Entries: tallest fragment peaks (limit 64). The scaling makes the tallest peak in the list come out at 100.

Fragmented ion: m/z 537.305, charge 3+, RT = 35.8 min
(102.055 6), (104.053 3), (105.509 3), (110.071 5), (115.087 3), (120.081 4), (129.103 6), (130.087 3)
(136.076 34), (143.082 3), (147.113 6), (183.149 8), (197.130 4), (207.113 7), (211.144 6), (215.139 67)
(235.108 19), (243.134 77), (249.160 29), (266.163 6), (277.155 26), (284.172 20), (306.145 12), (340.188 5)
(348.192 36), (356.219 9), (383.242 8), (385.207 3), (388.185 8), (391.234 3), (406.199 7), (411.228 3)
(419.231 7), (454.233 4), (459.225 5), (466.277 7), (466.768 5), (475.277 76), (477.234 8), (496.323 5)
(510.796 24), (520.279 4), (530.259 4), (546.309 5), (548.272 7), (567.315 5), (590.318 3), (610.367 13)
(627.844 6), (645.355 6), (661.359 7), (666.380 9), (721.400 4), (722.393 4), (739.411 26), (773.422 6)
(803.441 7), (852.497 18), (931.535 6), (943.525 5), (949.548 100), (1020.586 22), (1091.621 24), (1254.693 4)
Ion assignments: y_1 147.11, y_2 284.17, y_3 383.24, y_4 496.32, y_5 610.37, y_6 739.41, y_7 852.50, y_8 949.55, y_8(2+) 475.28, y_9 1020.59, y_9(2+) 510.80, y_10 1091.62, y_10(2+) 546.31, y_11 1254.69, y_11(2+) 627.84, b_2 243.13, b_3 356.22, b_5 590.32, b_6 661.36, y_1-H2O 129.10, y_1-NH3 130.09, y_2-H2O 266.16, y_6-H2O 721.40, y_8-H2O 931.54, y_8-H2O(2+) 466.28, y_8-NH3(2+) 466.77, a_2 215.14, internal-AA-CO 115.09, internal-AA 143.08, internal-PL-CO 183.15, internal-YA-CO 207.11, internal-PL 211.14, internal-YA 235.11, internal-LY-CO 249.16, internal-LY 277.16, internal-YAA 306.15, internal-PLE 340.19, internal-LYA 348.19, internal-ELY-H2O 388.19, internal-ELY 406.20, internal-LYAA 419.23, internal-PLEN 454.23, internal-ELYA 477.23, internal-PLENL 567.32, internal-PLENLV 666.38, Imm-E 102.06, Imm-H 110.07, Imm-Y 136.08
Likeliest peptide: IELYAAPLENLVHK (confidence 0.99)
Modifications: none | Calculated mass: 1608.8875 Da | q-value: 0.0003 | Measured neutral mass: 1608.893 Da

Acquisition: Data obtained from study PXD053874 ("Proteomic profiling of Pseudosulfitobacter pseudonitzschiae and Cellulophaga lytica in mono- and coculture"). Organisms in this study: Cellulophaga lytica and Pseudosulfitobacter pseudonitzschiae. Experimental condition: material: cells from agar colonies; medium: RMAR agar (1.2% agar). Protein digestion was performed with trypsin. These are HCD spectra acquired on Orbitrap Exploris 480.